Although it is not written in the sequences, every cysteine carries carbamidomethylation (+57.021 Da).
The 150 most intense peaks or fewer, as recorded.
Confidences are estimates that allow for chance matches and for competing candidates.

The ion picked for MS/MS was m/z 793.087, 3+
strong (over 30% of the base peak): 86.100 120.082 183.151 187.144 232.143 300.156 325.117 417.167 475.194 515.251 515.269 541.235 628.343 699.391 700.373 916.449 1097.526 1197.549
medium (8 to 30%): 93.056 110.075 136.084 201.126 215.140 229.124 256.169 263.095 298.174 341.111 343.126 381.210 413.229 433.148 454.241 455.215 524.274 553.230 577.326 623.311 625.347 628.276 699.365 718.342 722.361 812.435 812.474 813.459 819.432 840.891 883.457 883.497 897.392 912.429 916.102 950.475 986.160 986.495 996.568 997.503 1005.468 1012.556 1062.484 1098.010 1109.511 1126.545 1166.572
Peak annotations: 232.14 y2 +GR; 515.25 y5 +PAD; 628.34 y6 +L; 699.39 y7 +A; 812.47 y8 +L; 883.50 y9 +A; 996.57 y10 +L; 300.16 b3 +ALD; 819.43 b8; 1126.55 b11 +GYS; 700.37 b7-H2O; 256.17 internal ALA; 120.08 imm F
Best hit: ALDLGTFTGYSALALALALPADGR
Posterior probability: 0.90
Mods: none | Intensity explained: 24% | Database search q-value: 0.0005 | Measured neutral mass: 2376.239 Da

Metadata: Sample origin: Homo sapiens. Experimental condition: strain: 201B7 induced pluripotent stem cell line (passage 32); material: cell lysate tryptic digest. Protein cleavage by trypsin. Instrument used: TripleTOF 5600.